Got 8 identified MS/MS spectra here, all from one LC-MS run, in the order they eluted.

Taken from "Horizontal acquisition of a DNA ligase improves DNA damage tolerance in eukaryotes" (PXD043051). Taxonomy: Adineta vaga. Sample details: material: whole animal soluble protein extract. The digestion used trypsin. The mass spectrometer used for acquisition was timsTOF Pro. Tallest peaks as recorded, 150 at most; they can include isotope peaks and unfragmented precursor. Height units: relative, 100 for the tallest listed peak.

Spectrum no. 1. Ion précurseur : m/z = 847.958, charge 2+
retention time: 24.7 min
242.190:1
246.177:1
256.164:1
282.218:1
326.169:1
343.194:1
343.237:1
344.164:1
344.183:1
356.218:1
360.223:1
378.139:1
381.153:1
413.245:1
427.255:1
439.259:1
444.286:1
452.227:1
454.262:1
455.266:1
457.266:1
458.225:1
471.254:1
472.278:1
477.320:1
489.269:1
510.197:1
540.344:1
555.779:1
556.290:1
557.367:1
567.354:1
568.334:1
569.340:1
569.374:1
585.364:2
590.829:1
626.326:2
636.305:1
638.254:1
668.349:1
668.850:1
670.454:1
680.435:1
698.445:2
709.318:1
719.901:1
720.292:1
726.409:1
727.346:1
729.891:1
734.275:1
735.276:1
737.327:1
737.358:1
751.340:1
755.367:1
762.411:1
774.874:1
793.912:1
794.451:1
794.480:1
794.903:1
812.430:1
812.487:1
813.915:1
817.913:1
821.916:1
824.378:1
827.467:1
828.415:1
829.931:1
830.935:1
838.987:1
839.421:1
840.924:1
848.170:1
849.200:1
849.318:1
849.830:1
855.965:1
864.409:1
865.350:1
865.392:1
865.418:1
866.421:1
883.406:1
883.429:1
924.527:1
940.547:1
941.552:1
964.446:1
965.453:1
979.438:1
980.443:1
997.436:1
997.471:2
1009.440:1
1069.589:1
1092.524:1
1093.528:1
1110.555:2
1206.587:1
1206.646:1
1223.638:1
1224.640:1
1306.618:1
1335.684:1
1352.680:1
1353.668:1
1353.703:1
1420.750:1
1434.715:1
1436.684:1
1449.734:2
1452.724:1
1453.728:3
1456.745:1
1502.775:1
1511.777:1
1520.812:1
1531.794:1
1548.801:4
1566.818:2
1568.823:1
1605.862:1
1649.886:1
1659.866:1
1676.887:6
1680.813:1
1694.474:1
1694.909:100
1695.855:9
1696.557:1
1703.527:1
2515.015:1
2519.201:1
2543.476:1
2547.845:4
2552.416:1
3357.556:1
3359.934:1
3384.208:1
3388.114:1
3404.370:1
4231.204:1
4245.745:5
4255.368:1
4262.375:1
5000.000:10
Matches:
#1 KLTEIINQEHENVK | probable, 90%
Fragment matches: 360.223 -> y3+ +NVK, 489.269 -> y4+ +E, 626.326 -> y5+ +H, 755.367 -> y6+ +E, 883.429 -> y7+ +Q, 997.471 -> y8+ +N, 1110.555 -> y9+ +I, 555.779 -> y9++, 1223.638 -> y10+ +I, 1352.680 -> y11+ +E, 1453.728 -> y12+ +T, 1566.818 -> y13+ +L, 242.190 -> b2+ +KL, 343.237 -> b3+ +T, 472.278 -> b4+ +E, 585.364 -> b5+ +I, 698.445 -> b6+ +I, 812.487 -> b7+ +N, 940.547 -> b8+ +Q, 1069.589 -> b9+ +E, 1206.646 -> b10+ +H, 1335.684 -> b11+ +E, 668.349 -> b11++, 1449.734 -> b12+ +N, 1548.801 -> b13+ +V, 343.194 -> y3-NH3+, 471.254 -> y4-H2O+, 737.358 -> y6-H2O+, 865.418 -> y7-H2O+, 454.262 -> b4-H2O+, 567.354 -> b5-H2O+, 568.334 -> b5-NH3+, 680.435 -> b6-H2O+, 794.480 -> b7-H2O+, 444.286 -> a4+, 557.367 -> a5+, 670.454 -> a6+, 1520.812 -> a13+, 1694.909 -> precursor+, 455.266 -> b4-H2O+ iso1, 569.340 -> b5-NH3+ iso1, 668.850 -> b11++ iso1, 866.421 -> y7-H2O+ iso1, 941.552 -> b8+ iso1, 1224.640 -> y10+ iso1

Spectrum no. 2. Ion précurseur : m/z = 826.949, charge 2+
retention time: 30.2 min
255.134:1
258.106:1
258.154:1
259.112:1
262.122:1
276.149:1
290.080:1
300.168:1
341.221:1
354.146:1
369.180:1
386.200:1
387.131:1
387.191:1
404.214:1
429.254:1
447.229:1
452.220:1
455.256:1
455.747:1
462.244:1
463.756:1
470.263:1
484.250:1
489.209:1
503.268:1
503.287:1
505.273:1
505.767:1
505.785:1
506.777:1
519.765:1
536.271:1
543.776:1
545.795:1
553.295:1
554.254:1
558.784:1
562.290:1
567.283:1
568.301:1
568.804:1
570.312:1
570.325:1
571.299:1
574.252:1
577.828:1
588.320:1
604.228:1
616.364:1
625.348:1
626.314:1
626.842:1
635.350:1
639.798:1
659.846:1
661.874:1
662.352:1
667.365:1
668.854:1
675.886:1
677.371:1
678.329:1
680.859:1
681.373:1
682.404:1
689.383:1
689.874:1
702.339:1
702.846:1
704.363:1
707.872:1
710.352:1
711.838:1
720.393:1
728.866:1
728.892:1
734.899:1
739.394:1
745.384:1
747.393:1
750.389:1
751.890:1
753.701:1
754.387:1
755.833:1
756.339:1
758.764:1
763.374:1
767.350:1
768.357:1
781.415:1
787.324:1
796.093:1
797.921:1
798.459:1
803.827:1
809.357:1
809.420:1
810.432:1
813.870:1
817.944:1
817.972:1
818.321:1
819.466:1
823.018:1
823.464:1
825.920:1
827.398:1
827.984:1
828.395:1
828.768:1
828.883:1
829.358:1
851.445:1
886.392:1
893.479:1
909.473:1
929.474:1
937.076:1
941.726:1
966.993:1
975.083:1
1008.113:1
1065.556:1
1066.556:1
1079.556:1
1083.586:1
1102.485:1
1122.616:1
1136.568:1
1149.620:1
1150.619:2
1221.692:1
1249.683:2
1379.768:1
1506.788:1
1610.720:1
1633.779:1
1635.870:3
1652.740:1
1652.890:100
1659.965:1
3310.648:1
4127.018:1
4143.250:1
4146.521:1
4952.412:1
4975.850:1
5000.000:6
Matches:
#1 WLNRPNQQLVQEK | probable, 90%
Fragment matches: 404.214 -> y3+ +QEK, 503.287 -> y4+ +V, 616.364 -> y5+ +L, 1083.586 -> y9+, 677.371 -> y11++ +NR, 300.168 -> b2+ +WL, 570.312 -> b4+ +NR, 667.365 -> b5+ +P, 781.415 -> b6+ +N, 909.473 -> b7+ +Q, 1150.619 -> b9+ +QL, 1249.683 -> b10+ +V, 625.348 -> b10++, 689.383 -> b11++ +Q, 1506.788 -> b12+ +E, 386.200 -> y3-H2O+, 387.191 -> y3-NH3+, 1066.556 -> y9-NH3+, 1221.692 -> y10-H2O+, 668.854 -> y11-NH3++, 553.295 -> b4-NH3+, 680.859 -> b11-NH3++, 745.384 -> b12-NH3++, 1122.616 -> a9+, 817.944 -> precursor-H2O++, 1652.890 -> precursor+

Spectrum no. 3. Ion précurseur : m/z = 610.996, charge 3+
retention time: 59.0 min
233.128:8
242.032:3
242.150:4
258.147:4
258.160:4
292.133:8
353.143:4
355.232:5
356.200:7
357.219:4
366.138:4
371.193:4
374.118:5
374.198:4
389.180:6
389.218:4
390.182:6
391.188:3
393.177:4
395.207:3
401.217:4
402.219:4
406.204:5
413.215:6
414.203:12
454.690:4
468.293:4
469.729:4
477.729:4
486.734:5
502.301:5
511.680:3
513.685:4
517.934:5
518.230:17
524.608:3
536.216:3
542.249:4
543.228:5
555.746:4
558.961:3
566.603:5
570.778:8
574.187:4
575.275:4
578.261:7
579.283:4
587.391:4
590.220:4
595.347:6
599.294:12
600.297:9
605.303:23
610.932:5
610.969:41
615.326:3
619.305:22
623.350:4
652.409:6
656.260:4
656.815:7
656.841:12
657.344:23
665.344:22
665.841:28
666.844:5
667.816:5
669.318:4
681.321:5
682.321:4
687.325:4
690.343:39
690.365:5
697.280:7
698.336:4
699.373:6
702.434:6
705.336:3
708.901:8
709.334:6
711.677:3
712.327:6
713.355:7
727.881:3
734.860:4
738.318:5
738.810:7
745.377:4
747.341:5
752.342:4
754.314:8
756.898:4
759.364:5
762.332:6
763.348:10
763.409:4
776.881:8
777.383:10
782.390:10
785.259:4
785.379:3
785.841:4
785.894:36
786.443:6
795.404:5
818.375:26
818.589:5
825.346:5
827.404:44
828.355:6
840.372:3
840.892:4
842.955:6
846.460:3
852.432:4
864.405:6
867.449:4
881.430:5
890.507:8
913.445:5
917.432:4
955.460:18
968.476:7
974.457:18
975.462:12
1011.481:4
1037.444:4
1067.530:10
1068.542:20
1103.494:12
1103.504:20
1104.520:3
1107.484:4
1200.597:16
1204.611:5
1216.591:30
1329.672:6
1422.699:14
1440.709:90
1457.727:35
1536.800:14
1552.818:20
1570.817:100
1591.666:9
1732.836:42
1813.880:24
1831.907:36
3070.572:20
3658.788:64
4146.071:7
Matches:
#1 FILQILEGVHHMHEK | confident, 99%
Fragment matches: 413.215 -> y3+ +HEK, 681.321 -> y5+ +HM, 818.375 -> y6+ +H, 917.432 -> y7+ +V, 974.457 -> y8+ +G, 1103.504 -> y9+ +E, 1216.591 -> y10+ +L, 1329.672 -> y11+ +I, 665.344 -> y11++, 1457.727 -> y12+ +Q, 1570.817 -> y13+ +L, 502.301 -> b4+, 258.147 -> y2-H2O+, 395.207 -> y3-H2O+, 1440.709 -> y12-NH3+, 1552.818 -> y13-H2O+, 355.232 -> ILQ internal, 543.228 -> HHMH internal, 665.841 -> y11++ iso1, 682.321 -> y5+ iso1, 975.462 -> y8+ iso1

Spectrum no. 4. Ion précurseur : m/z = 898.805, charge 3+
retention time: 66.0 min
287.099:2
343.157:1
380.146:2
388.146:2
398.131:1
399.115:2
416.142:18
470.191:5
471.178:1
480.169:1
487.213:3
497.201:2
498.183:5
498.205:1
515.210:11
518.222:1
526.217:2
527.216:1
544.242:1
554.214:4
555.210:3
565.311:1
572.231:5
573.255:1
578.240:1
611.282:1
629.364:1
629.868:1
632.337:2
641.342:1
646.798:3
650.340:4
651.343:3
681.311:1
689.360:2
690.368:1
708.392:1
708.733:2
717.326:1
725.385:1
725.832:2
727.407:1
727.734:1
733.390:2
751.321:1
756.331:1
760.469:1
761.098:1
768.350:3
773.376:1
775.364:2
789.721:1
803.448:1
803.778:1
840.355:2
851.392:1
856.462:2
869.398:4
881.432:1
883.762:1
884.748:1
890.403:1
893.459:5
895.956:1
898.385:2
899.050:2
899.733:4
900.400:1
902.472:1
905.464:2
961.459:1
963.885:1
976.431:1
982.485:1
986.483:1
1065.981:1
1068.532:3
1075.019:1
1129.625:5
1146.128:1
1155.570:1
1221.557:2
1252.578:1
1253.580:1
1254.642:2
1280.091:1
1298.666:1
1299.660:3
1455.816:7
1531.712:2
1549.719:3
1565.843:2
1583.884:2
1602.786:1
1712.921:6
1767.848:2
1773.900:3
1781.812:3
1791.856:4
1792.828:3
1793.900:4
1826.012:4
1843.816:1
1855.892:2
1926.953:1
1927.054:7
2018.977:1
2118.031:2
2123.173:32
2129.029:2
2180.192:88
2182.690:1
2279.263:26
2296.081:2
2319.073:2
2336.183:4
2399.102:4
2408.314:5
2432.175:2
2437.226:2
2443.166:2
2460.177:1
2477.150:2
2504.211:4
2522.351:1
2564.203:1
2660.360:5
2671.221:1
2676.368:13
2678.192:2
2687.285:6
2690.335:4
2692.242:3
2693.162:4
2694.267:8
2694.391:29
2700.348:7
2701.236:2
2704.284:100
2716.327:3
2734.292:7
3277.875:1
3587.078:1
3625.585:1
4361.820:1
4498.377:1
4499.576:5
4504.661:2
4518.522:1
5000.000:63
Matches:
#1 DGNEVGPVTIEQPTKPGDTTVTAVLR | probable, 90%
Fragment matches: 1129.625 -> y11+, 565.311 -> y11++, 629.364 -> y12++ +K, 1455.816 -> y14+ +PT, 1583.884 -> y15+ +Q, 1712.921 -> y16+ +E, 1826.012 -> y17+ +I, 1927.054 -> y18+ +T, 2123.173 -> y20+ +PV, 2180.192 -> y21+ +G, 2279.263 -> y22+ +V, 2408.314 -> y23+ +E, 2522.351 -> y24+ +N, 287.099 -> b3+ +DGN, 416.142 -> b4+ +E, 515.210 -> b5+ +V, 572.231 -> b6+ +G, 768.350 -> b8+ +PV, 869.398 -> b9+ +T, 982.485 -> b10+ +I, 1068.532 -> b21++, 398.131 -> b4-H2O+, 399.115 -> b4-NH3+, 497.201 -> b5-H2O+, 498.183 -> b5-NH3+, 555.210 -> b6-NH3+, 751.321 -> b8-NH3+, 851.392 -> b9-H2O+, 2018.977 -> b20-H2O+, 2118.031 -> b21-H2O+, 388.146 -> a4+, 487.213 -> a5+, 2694.391 -> precursor+, 498.205 -> b5-H2O+ iso1, 629.868 -> y12++ iso1

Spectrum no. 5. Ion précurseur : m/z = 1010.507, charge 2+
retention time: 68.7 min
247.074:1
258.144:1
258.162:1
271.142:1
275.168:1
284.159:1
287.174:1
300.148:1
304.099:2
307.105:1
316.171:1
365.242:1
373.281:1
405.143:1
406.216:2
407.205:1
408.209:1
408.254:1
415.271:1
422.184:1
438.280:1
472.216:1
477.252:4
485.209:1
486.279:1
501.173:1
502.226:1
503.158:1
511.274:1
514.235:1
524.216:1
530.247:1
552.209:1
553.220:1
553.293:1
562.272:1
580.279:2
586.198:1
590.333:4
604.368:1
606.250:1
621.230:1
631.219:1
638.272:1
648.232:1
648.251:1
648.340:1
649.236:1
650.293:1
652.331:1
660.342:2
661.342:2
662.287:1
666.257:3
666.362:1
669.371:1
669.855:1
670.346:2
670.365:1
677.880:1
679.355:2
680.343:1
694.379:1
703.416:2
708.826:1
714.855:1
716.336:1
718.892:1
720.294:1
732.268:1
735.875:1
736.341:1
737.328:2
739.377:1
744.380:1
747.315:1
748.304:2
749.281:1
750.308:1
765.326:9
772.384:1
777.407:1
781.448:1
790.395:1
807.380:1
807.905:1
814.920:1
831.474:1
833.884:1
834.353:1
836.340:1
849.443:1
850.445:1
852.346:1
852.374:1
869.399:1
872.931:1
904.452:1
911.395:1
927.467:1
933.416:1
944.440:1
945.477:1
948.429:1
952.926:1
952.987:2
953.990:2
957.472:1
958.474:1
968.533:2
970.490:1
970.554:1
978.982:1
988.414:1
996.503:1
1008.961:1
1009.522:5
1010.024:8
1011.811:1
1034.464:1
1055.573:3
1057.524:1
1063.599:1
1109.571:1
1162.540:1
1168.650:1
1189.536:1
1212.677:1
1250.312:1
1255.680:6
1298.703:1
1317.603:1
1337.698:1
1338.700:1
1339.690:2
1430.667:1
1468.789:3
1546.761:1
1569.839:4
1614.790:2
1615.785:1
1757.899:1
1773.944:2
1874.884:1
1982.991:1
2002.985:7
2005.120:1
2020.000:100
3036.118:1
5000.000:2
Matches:
#1 DMGFTNVSLSHQIIAMQK | confident, 99%
Fragment matches: 275.168 -> y2+ +QK, 406.216 -> y3+ +M, 477.252 -> y4+ +A, 590.333 -> y5+ +I, 703.416 -> y6+ +I, 831.474 -> y7+ +Q, 968.533 -> y8+ +H, 1055.573 -> y9+ +S, 1168.650 -> y10+ +L, 1255.680 -> y11+ +S, 677.880 -> y12++ +V, 1468.789 -> y13+ +N, 1569.839 -> y14+ +T, 1773.944 -> y16+ +GF, 952.987 -> y17++ +M, 247.074 -> b2+ +DM, 304.099 -> b3+ +G, 552.209 -> b5+ +FT, 666.257 -> b6+ +N, 765.326 -> b7+ +V, 852.346 -> b8+ +S, 1189.536 -> b11+ +LSH, 1317.603 -> b12+ +Q, 1430.667 -> b13+ +I, 772.384 -> b14++ +I, 1614.790 -> b15+ +A, 807.905 -> b15++, 258.144 -> y2-NH3+, 669.371 -> y12-NH3++, 648.251 -> b6-H2O+, 649.236 -> b6-NH3+, 747.315 -> b7-H2O+, 748.304 -> b7-NH3+, 834.353 -> b8-H2O+, 1034.464 -> b10-H2O+, 650.293 -> b12-H2O++, 524.216 -> a5+, 737.328 -> a7+, 2020.000 -> precursor+, 316.171 -> IAM internal, 1615.785 -> b15+ iso1

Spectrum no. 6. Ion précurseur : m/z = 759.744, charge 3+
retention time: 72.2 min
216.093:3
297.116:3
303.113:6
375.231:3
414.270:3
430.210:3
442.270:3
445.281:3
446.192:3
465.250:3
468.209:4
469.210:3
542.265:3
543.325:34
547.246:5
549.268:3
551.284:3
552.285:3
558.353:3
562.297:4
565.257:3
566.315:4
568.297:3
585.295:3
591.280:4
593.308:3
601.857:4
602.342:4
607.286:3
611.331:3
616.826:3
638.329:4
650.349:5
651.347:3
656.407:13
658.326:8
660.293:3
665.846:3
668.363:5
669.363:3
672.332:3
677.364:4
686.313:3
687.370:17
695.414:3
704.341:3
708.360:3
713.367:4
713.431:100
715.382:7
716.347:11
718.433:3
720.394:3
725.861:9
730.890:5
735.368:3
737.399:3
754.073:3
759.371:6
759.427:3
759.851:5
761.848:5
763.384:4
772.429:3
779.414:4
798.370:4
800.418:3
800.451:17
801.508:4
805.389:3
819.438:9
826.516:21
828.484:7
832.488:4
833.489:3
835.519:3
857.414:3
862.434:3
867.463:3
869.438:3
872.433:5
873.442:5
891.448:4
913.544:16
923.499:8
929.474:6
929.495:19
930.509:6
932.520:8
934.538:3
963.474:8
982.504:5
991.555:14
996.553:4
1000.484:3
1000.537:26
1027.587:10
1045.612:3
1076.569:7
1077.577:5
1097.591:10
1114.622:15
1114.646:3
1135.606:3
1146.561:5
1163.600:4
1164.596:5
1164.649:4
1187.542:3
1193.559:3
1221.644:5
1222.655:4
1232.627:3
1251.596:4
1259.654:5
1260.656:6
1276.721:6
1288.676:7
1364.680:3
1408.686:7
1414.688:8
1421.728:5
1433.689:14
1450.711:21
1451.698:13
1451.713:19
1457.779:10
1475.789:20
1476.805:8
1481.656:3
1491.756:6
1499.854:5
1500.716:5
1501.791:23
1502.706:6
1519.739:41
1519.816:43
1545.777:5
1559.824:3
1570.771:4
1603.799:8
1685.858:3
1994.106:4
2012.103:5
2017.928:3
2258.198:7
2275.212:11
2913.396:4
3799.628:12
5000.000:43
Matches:
#1 KQTSELLEAYSNSIGLGTLPR | confident, 99%
Fragment matches: 543.325 -> y5+, 656.407 -> y6+ +L, 713.431 -> y7+ +G, 826.516 -> y8+ +I, 913.544 -> y9+ +S, 1027.587 -> y10+ +N, 1114.622 -> y11+ +S, 687.370 -> b6+, 800.451 -> b7+ +L, 929.495 -> b8+ +E, 465.250 -> b8++, 1000.537 -> b9+ +A, 1163.600 -> b10+ +Y, 1364.680 -> b12+ +SN, 695.414 -> y7-H2O+, 1097.591 -> y11-NH3+, 1259.654 -> y12-H2O+, 1260.656 -> y12-NH3+, 1146.561 -> b10-NH3+, 1232.627 -> b11-H2O+, 1433.689 -> b13-H2O+, 1603.799 -> b15-H2O+, 1135.606 -> a10+, 754.073 -> precursor-NH3+++, 446.192 -> QTSE internal, 1164.596 -> b10+ iso1

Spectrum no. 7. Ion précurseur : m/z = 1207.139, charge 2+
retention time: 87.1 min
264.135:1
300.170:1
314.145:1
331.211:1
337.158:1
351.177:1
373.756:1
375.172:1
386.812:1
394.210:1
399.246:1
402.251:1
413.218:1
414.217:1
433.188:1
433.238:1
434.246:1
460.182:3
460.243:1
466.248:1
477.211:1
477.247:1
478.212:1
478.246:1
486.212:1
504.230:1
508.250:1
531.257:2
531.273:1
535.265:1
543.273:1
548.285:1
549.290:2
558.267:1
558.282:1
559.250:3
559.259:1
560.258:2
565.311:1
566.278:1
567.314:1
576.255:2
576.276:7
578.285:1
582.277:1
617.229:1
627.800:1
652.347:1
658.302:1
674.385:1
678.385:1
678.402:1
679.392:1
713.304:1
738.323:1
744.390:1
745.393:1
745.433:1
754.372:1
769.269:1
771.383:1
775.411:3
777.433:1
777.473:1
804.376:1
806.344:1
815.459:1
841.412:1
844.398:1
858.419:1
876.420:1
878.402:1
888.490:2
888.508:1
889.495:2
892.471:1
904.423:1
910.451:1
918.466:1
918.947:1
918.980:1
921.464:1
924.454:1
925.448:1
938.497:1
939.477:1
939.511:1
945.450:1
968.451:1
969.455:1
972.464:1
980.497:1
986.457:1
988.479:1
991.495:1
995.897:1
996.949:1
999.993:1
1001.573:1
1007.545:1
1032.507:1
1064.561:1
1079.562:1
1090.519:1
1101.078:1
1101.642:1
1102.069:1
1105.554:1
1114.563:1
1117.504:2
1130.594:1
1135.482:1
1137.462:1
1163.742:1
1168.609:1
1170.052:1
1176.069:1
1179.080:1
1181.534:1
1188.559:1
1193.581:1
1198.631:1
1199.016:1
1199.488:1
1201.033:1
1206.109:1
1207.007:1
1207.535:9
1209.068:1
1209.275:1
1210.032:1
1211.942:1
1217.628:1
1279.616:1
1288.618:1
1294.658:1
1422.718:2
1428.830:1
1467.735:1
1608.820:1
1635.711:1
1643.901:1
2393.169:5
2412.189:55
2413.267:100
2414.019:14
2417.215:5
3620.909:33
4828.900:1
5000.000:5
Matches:
#1 HQAYSAISQMPVVLIPIQFDR | probable, 90%
Fragment matches: 775.411 -> y6+, 888.490 -> y7+ +I, 1001.573 -> y8+ +L, 337.158 -> b3+ +HQA, 658.302 -> b6+ +YSA, 771.383 -> b7+ +I, 858.419 -> b8+ +S, 986.457 -> b9+ +Q, 1117.504 -> b10+ +M, 559.250 -> b10++, 968.451 -> b9-H2O+, 754.372 -> b14-H2O++, 1198.631 -> precursor-NH3++, 2413.267 -> precursor+, 889.495 -> y7+ iso1, 969.455 -> b9-H2O+ iso1

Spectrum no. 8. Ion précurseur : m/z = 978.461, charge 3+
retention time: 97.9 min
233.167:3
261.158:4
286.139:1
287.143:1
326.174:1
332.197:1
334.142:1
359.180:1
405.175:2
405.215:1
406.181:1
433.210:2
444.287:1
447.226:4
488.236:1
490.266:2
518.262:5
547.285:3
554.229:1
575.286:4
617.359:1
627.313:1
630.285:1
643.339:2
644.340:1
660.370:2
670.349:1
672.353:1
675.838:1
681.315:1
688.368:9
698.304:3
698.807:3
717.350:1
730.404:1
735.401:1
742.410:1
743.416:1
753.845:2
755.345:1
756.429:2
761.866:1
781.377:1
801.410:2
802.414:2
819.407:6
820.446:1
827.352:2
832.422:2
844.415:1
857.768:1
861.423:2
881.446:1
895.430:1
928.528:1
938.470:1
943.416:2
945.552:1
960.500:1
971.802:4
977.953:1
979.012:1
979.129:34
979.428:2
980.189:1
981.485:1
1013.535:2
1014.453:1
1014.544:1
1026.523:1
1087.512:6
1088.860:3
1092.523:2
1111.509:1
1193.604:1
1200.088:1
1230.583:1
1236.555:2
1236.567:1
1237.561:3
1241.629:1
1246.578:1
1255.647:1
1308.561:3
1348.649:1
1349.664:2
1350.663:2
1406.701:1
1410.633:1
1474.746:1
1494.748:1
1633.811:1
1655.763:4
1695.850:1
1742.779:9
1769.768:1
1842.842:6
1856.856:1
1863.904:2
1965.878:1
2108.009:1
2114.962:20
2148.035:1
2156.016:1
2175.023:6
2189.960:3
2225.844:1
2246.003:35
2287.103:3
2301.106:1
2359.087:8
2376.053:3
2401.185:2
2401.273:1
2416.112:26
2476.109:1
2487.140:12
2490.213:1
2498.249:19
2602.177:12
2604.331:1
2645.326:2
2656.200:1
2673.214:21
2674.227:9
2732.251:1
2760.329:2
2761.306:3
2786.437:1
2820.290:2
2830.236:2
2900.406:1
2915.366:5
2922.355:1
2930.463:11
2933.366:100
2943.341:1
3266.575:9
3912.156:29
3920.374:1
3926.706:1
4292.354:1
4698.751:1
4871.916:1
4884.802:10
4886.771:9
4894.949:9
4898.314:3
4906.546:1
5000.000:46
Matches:
#1 LFADAGLM[+15.9949]C[+57.0215]IVAFISPFEEDREC[+57.0215]AR | probable, 85%
#2 anything else | unlikely, 15%
Fragment matches: 1308.561 -> y10+, 698.304 -> y11++ +S, 1655.763 -> y13+ +FI, 2246.003 -> y18+, 2359.087 -> y19+ +L, 2416.112 -> y20+ +G, 2487.140 -> y21+ +A, 2602.177 -> y22+ +D, 2673.214 -> y23+ +A, 2820.290 -> y24+ +F, 1410.633 -> y24++, 261.158 -> b2+ +LF, 332.197 -> b3+ +A, 447.226 -> b4+ +D, 518.262 -> b5+ +A, 575.286 -> b6+ +G, 688.368 -> b7+ +L, 1200.088 -> b21++, 2656.200 -> y23-NH3+, 670.349 -> b7-H2O+, 233.167 -> a2+, 490.266 -> a5+, 547.285 -> a6+, 660.370 -> a7+, 2933.366 -> precursor+, 334.142 -> FAD internal, 405.175 -> FADA internal, 406.181 -> FADA internal iso1, 698.807 -> y11++ iso1, 2674.227 -> y23+ iso1
Apparently also in the isolation window: GLDFPLIGYVINYDLPDSSDFYIHR (3+), giving 286.139 -> b3+, 433.210 -> b4+, 756.429 -> b7+, 1236.567 -> y10+, 2287.103 -> y19+